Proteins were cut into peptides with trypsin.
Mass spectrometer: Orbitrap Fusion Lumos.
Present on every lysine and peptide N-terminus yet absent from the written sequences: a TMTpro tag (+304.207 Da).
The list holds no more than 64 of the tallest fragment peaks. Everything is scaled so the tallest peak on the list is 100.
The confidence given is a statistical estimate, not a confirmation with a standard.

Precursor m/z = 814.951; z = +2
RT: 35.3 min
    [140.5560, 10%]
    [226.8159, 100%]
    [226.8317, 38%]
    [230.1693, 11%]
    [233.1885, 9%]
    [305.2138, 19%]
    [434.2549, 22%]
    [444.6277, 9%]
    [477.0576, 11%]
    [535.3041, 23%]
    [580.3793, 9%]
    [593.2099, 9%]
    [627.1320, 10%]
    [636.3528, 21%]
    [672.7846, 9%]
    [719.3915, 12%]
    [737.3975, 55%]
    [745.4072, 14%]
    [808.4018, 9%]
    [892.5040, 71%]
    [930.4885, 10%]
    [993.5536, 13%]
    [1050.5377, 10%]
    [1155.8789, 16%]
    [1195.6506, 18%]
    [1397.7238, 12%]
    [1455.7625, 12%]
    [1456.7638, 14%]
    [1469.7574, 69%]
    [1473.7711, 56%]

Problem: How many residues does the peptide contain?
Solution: Length: 9 residues.

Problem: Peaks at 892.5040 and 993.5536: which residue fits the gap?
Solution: Peak-to-peak difference 101.0496; matches threonine (T), residue mass 101.0477.

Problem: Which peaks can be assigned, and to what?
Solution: y5 = 892.5040, y6 +T = 993.5536, y8 +TT = 1195.6506, b1 +E = 434.2549, b2 +T = 535.3041, b3 +T = 636.3528, b4 +T = 737.3975, b7 +PSE = 1050.5377, b4-H2O = 719.3915, whole tag = 305.2138

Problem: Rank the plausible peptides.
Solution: ETTTPSEQK (almost certain)

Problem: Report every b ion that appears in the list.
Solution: b1, b2, b3, b4 and b7.

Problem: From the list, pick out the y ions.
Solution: y5, y6 and y8.

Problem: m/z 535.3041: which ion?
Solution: mz=535.3041; ion=b2; description=the first 2 residues (ET), charge 1+